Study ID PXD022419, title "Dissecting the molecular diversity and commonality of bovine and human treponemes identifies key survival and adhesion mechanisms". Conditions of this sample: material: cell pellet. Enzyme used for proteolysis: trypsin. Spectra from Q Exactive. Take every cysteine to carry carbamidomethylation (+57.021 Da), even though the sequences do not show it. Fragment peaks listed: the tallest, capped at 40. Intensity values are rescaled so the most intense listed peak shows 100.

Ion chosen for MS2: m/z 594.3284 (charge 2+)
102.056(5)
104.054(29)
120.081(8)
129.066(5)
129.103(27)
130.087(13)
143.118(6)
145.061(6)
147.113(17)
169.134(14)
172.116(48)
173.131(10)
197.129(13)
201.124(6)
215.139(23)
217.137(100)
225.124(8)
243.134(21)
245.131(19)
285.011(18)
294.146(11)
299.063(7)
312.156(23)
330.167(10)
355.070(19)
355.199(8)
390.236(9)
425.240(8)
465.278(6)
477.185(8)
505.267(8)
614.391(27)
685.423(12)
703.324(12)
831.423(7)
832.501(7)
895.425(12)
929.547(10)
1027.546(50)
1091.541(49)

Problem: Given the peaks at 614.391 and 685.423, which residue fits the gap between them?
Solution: Delta = 71.032; match: alanine (A) (residue mass 71.037).

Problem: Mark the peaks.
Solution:
147.113	y1 +K
614.391	y6
685.423	y7 +A
832.501	y8 +F
929.547	y9 +P
465.278	y9^2
145.061	b2 +SG
129.103	y1-18
130.087	y1-17
120.081	imm(F)

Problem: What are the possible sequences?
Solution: SGNPFAPGSIIK
Confidence: near certain

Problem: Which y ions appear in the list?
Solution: y1, y6, y7, y8 and y9.

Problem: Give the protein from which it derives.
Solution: MiaB/RimO family radical SAM methylthiotransferase (FUT82_16240, A0AAE6IWA9, Treponema phagedenis), residues 459 to 470; the same sequence is also encoded elsewhere (other genes: 1).

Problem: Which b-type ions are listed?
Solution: b2.